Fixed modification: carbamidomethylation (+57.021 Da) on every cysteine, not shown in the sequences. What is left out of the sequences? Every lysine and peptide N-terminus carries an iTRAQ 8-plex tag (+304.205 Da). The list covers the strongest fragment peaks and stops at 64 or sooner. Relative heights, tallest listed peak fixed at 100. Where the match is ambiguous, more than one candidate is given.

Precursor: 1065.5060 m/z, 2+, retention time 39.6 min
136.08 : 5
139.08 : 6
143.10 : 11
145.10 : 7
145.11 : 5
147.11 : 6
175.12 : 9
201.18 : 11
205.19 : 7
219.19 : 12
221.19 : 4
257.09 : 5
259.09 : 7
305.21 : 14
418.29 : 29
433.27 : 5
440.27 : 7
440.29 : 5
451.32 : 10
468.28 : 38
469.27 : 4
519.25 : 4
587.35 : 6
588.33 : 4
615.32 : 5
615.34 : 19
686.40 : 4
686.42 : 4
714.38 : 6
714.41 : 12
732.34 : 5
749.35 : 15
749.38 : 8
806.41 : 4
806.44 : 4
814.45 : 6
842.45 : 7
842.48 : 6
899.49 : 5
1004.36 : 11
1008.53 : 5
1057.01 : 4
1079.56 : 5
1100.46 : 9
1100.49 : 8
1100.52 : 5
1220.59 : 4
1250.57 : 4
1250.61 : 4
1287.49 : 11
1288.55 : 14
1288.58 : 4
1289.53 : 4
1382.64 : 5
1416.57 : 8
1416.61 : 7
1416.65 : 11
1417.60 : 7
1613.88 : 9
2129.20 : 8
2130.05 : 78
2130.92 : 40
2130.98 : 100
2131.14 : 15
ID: YFVQGMGYMPSASMTR
Estimated probability: 99%
Intensity explained: 24% | Bonds covered: 9 of 15 | Organism: Felis catus | Precursor neutral mass: 2128.997 Da | Order taken from the database: G7-Y8, P10-T15
Peaks accounted for:
imm. Y: 136.08
y1: 175.12
whole tag: 305.21
b1: 468.28
a2: 587.35
b2: 615.34
a3: 686.42
b3: 714.41
y7-NH3: 732.34
y7: 749.35
b4: 842.48
b5: 899.49
parent-NH3 2+: 1057.01
y10: 1100.49
b8: 1250.61
y12: 1288.55
y13: 1416.61

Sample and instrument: Derived from Felis catus. The proteins had been digested by trypsin. The instrument used was TripleTOF 5600.